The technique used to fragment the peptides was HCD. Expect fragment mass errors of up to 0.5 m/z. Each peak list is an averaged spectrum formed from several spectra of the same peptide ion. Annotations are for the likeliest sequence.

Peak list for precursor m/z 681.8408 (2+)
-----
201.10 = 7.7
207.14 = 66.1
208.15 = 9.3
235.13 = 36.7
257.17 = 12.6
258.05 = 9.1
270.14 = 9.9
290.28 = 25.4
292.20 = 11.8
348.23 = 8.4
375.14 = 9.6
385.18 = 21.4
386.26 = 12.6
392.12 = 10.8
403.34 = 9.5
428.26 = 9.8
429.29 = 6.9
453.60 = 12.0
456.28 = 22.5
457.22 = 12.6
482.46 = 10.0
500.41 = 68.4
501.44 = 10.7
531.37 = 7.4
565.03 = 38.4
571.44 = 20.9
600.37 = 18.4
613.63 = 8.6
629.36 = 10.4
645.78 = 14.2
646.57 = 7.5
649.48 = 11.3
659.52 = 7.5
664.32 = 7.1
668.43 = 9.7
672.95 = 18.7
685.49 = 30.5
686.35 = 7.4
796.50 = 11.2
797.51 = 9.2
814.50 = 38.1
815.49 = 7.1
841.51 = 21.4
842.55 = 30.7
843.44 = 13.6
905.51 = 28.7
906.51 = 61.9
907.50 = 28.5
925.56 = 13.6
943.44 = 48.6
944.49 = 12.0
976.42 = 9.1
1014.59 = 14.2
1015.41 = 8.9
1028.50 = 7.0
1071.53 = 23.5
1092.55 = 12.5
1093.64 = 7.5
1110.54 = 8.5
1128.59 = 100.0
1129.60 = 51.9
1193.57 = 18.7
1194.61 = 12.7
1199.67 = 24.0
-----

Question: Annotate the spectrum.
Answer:
y3 403.34
y4 500.41
y5 571.44
y6 685.49
y7 814.50
y8 943.44
y9 1014.59
y10 1071.53
y11 1128.59
y11^2 565.03
y12 1199.67
b2 235.13
b3 292.20
y4-H2O 482.46
y6-NH3 668.43
y7-H2O 796.50
y8-H2O 925.56
b6-H2O 531.37
a2 207.14
precursor-H2O^2 672.95
y4 iso1 501.44
y6 iso1 686.35
y7 iso1 815.49
y8 iso1 944.49
y9 iso1 1015.41
y11 iso1 1129.60

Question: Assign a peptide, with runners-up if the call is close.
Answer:
#1 YAGGAEENAPL[Label:13C(6)]HK (prob. 99%)

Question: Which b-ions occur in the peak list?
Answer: b2 and b3.

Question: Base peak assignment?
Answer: m/z 1128.59: y11, the last 11 residues (GGAEENAPLHK), charge 1+.

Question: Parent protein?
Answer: Transcription-repair-coupling factor (mfd, P30958), residues 532 to 544.

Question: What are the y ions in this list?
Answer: y3, y4, y5, y6, y7, y8, y9, y10, y11 and y12.